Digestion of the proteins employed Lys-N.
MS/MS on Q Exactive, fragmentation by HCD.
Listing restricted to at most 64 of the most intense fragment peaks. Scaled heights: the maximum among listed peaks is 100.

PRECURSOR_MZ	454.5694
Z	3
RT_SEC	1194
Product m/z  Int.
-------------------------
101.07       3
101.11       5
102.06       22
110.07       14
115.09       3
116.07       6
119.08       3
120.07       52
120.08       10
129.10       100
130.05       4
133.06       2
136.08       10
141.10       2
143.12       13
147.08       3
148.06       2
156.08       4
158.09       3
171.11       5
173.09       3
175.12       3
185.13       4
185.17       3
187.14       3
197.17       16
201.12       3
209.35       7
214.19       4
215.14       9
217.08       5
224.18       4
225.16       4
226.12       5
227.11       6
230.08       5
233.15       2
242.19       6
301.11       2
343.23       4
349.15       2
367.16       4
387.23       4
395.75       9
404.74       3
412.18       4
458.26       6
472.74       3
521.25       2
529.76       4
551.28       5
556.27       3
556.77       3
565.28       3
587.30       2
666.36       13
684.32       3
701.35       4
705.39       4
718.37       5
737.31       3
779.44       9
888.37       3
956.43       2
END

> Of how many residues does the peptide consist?
12 residues long.

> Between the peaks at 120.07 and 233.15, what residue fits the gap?
It works out to 113.08, which fits leucine or isoleucine (L/I) (residue mass 113.08).

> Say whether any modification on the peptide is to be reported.
The answer is no.

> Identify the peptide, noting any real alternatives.
KITDENKDNALT, probability 99%

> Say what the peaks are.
[(120.07, "y1"), (102.06, "y1-H2O"), (215.14, "y2-H2O"), (242.19, "b2"), (458.26, "b4"), (101.11, "a1"), (343.23, "b3"), (529.76, "b9^2"), (701.35, "b6"), (224.18, "b2-H2O"), (225.16, "b2-NH3"), (214.19, "a2"), (556.77, "b10-NH3^2"), (684.32, "b6-NH3"), (472.74, "b8^2"), (556.27, "b10-H2O^2"), (565.28, "b10^2"), (301.11, "internal DNA"), (233.15, "y2"), (521.25, "b9-NH3^2"), (587.30, "b5")]

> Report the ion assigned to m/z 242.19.
m/z: 242.19 | Ion: b2 | Description: the first 2 residues (KI), charge 1+